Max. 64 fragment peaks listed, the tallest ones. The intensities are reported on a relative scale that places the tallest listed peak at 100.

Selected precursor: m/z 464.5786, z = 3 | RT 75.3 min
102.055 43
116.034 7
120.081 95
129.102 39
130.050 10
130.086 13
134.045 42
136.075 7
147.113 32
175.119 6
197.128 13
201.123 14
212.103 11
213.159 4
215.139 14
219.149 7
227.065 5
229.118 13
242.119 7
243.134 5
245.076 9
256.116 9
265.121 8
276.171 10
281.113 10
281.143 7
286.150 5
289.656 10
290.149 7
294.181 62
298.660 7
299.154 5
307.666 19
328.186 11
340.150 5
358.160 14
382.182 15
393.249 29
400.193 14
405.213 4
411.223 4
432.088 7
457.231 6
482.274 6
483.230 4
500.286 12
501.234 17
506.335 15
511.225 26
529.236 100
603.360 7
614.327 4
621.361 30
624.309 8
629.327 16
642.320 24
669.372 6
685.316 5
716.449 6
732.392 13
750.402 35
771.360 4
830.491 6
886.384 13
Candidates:
1. ERNELEDIVFK, very high, 99%
Molecular formula: C61H98N16O21 | Monoisotopic mass: 1390.7092 Da | Precursor mass error: +3.4 ppm | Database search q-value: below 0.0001 | From protein: Uncharacterized protein (AXG93_1593s1410, A0A176WPF7) | Protein positions: 190-200 | Taxon: Marchantia polymorpha | Order not shown by the fragments: E1-R2
What each peak is: {"b4": 529.236, "immonium F": 120.081, "y2": 294.181, "a1": 102.055, "y1-H2O": 129.102, "y6": 750.402, "y1": 147.113, "y5": 621.361, "y3": 393.249, "b4-H2O": 511.225, "b5": 642.320, "y4": 506.335, "b3-H2O": 382.182, "internal EL-CO": 215.139, "internal DI-CO": 201.123, "internal LED": 358.160, "b3": 400.193, "y3^2+": 197.128, "b7": 886.384, "y1-NH3": 130.086, "y6-H2O": 732.392, "internal DI": 229.118, "internal DIV": 328.186, "y2-H2O": 276.171, "internal ED": 245.076, "b4-H2O^2+": 256.116, "b5-H2O": 624.309, "b4^2+": 265.121, "internal EDIV": 457.231, "internal LED-H2O": 340.150, "b2": 286.150, "internal ED-H2O": 227.065, "internal EL": 243.134, "a5": 614.327, "internal IV": 213.159, "b6": 771.360}

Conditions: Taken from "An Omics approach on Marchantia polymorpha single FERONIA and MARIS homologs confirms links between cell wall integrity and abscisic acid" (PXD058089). Sample species: Marchantia polymorpha. The enzyme used for digestion was trypsin. Instrument and fragmentation method: Q Exactive Plus, HCD.